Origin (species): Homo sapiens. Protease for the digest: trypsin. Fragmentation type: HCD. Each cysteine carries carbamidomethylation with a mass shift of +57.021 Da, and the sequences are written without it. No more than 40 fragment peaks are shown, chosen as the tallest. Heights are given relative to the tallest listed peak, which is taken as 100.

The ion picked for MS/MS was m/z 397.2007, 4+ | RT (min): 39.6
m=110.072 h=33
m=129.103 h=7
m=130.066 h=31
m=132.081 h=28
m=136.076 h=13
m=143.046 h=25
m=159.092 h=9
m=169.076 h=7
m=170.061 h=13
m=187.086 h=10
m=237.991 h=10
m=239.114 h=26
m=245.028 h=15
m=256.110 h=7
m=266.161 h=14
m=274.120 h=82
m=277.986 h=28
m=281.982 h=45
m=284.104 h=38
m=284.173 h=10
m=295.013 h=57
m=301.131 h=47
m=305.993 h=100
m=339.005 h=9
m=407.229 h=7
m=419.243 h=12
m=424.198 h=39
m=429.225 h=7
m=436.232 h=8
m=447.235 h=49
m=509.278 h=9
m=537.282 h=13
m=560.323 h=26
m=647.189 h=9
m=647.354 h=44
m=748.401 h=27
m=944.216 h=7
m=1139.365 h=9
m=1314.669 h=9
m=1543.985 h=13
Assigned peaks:
y2	284.173
y3	447.235
y4	560.323
y5	647.354
y6	748.401
y1-H2O	129.103
y2-H2O	266.161
y3-H2O	429.225
b2-H2O	284.104
a2	274.120
int THQG	424.198
int HQGI	436.232
immonium H	110.072
immonium Y	136.076
immonium W	159.092
Top hit: DWTHQGITSLYHK
Posterior probability: 0.90
Modifications: none; Mass error: +3.3 ppm; Share of listed intensity explained: 43%; Order taken from the database: D1-I7, H12-K13